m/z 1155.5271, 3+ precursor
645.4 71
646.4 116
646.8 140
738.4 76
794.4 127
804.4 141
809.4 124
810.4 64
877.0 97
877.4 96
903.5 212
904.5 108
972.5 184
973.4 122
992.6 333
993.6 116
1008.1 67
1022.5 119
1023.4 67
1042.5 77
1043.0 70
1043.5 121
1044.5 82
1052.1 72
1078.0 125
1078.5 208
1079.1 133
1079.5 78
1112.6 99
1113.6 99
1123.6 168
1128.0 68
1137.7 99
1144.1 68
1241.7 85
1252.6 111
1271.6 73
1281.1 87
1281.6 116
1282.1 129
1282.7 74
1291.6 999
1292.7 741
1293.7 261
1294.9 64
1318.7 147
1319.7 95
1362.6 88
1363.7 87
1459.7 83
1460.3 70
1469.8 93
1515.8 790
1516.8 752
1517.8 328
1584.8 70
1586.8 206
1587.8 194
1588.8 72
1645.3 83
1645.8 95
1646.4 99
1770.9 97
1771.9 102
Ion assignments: nothing assigned
Likeliest peptide: no peptide assigned
Measured neutral mass: 3463.559 Da

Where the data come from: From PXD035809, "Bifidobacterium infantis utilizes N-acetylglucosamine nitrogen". Organisms in this study: Bifidobacterium longum subsp. infantis and Bifidobacterium longum subsp. infantis ATCC 15697 = JCM 1222 = DSM 20088. The study tests whether Bifidobacterium longum subsp. infantis can use the nitrogen in N-acetylglucosamine (NAG), an amino sugar residue of human milk oligosaccharides, as a nitrogen source. The type strain was grown in modified MRS with complex nitrogen, L-cysteine only, or L-cysteine plus NAG, in triplicate. Some cultures carried 15N-labeled NAG or 15N-labeled L-cysteine so that incorporation into the proteome could be tracked and compared. Experimental condition: strain: ATCC 15697 (UMA 272); material: cells; medium: modified MRS with L-cysteine 0.03% only; time: mid-exponential phase. Enzyme used for proteolysis: trypsin. The spectra were recorded on Orbitrap Fusion. Fragments were measured at unit resolution, so match them within 0.5 m/z.